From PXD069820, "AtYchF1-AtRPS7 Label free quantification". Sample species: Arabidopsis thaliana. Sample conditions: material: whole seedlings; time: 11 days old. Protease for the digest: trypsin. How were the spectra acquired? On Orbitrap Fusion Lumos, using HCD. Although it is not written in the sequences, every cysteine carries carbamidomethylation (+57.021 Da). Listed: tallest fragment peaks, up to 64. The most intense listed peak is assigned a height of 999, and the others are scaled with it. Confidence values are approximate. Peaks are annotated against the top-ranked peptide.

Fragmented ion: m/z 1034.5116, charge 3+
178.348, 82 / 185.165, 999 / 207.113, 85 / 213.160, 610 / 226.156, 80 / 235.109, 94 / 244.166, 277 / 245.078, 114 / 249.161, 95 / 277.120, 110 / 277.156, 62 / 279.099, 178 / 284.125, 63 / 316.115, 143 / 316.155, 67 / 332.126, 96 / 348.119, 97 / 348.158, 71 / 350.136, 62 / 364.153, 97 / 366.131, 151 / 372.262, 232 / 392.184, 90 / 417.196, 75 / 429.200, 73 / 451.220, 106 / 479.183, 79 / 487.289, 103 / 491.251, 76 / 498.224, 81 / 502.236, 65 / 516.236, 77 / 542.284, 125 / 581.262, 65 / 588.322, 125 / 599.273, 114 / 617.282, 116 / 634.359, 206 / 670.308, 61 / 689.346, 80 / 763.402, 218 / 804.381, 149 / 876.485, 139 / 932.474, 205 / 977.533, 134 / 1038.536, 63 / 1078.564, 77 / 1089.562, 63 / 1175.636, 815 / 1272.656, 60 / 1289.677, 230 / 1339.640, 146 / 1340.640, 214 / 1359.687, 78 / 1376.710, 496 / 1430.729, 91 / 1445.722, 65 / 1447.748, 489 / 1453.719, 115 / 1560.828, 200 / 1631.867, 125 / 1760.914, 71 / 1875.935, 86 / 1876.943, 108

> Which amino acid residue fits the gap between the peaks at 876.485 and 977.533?
That is a gap of 101.048, so it matches threonine (T) (residue mass 101.048).

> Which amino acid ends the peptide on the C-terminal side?
K, that is, lysine.

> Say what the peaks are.
244.166 -> y2 +PK, 372.262 -> y3 +K, 487.289 -> y4 +D, 634.359 -> y5 +F, 763.402 -> y6 +E, 876.485 -> y7 +L, 977.533 -> y8 +T, 1175.636 -> y10 +PT, 588.322 -> y10^2, 1289.677 -> y11 +N, 1376.710 -> y12 +S, 1447.748 -> y13 +A, 1560.828 -> y14 +L, 1631.867 -> y15 +A, 1760.914 -> y16 +E, 1875.935 -> y17 +D, 1038.536 -> y19^2 +SL, 213.160 -> b2 +VL, 491.251 -> b4 +YD, 226.156 -> y2-H2O, 1272.656 -> y11-NH3, 1359.687 -> y12-NH3, 1430.729 -> y13-NH3, 185.165 -> a2, 207.113 -> SF-CO internal, 235.109 -> SF internal, 245.078 -> DE internal, 249.161 -> LY-CO internal, 277.120 -> FE internal, 277.156 -> LY internal, 279.099 -> YD internal, 316.115 -> DEA internal, 332.126 -> DSF-H2O internal, 348.119 -> YDS-H2O internal, 348.158 -> FEA internal, 350.136 -> DSF internal, 364.153 -> SFE internal, 366.131 -> YDS internal, 392.184 -> LYD internal, 417.196 -> TSLD internal, 429.200 -> LDEA internal, 542.284 -> PTTLE internal, 1876.943 -> y17 13C

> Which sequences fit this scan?
1) VLYDSFEATSLDEALASNPTTLEFDKPK 99%